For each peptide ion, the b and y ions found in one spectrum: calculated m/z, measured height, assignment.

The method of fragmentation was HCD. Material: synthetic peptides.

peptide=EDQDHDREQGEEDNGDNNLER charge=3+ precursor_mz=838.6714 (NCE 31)
175.119 ... 403 y1 / 245.077 ... 45 b2 / 304.162 ... 195 y2 / 373.135 ... 56 b3 / 417.246 ... 165 y3
448.678 ... 43 b7++ / 488.162 ... 64 b4 / 513.200 ... 177 b8++ / 531.289 ... 117 y4 / 577.229 ... 621 b9++
605.740 ... 235 b10++ / 625.221 ... 165 b5 / 645.331 ... 762 y5 / 652.771 ... 45 y11++ / 670.261 ... 815 b11++
734.782 ... 623 b12++ / 740.248 ... 300 b6 / 760.358 ... 309 y6 / 792.296 ... 893 b13++ / 817.380 ... 1000 y7
849.317 ... 400 b14++ / 877.828 ... 143 b15++ / 887.883 ... 420 y15++ / 931.423 ... 996 y8 / 935.341 ... 303 b16++
945.396 ... 669 y16++ / 1013.926 ... 854 y17++ / 1025.392 ... 70 b8 / 1046.450 ... 635 y9 / 1049.384 ... 115 b18++
1071.439 ... 499 y18++ / 1105.926 ... 120 b19++ / 1135.469 ... 163 y19++ / 1153.450 ... 62 b9 / 1170.448 ... 127 b20++
1175.492 ... 458 y10 / 1304.535 ... 114 y11 / 1361.556 ... 292 y12

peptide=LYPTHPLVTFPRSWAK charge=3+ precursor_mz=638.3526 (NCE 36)
147.113 ... 224 y1 / 159.090 ... 33 Imm-W / 218.150 ... 41 y2 / 277.155 ... 81 b2 / 496.769 ... 35 y8++
546.303 ... 234 y9++ / 602.846 ... 84 y10++ / 647.362 ... 38 y5 / 651.372 ... 577 y11++ / 711.898 ... 33 b12++
719.901 ... 179 y12++ / 744.415 ... 382 y6 / 818.952 ... 104 y14++ / 891.484 ... 193 y7 / 900.483 ... 29 y15++
992.531 ... 505 y8 / 1091.600 ... 342 y9 / 1204.684 ... 196 y10 / 1301.736 ... 1000 y11

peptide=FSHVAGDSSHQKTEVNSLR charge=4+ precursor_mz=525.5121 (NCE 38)
175.119 ... 590 y1 / 235.108 ... 62 b2 / 288.203 ... 145 y2 / 372.167 ... 500 b3 / 375.235 ... 456 y3
471.235 ... 84 b4 / 489.278 ... 1000 y4 / 542.272 ... 66 b5 / 588.346 ... 478 y5 / 606.328 ... 82 y10++
693.360 ... 62 y12++ / 717.389 ... 255 y6 / 750.874 ... 58 y13++ / 779.384 ... 230 y14++ / 814.903 ... 145 y15++
818.437 ... 294 y7 / 946.532 ... 228 y8 / 1074.590 ... 143 y9

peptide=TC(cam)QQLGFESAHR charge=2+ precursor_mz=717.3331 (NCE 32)
175.119 ... 227 y1 / 262.086 ... 329 b2 / 312.178 ... 84 y2 / 390.144 ... 150 b3 / 470.247 ... 172 y4
518.203 ... 156 b4 / 599.290 ... 216 y5 / 746.358 ... 82 y6 / 803.379 ... 1000 y7 / 916.464 ... 625 y8
1044.522 ... 392 y9 / 1172.581 ... 339 y10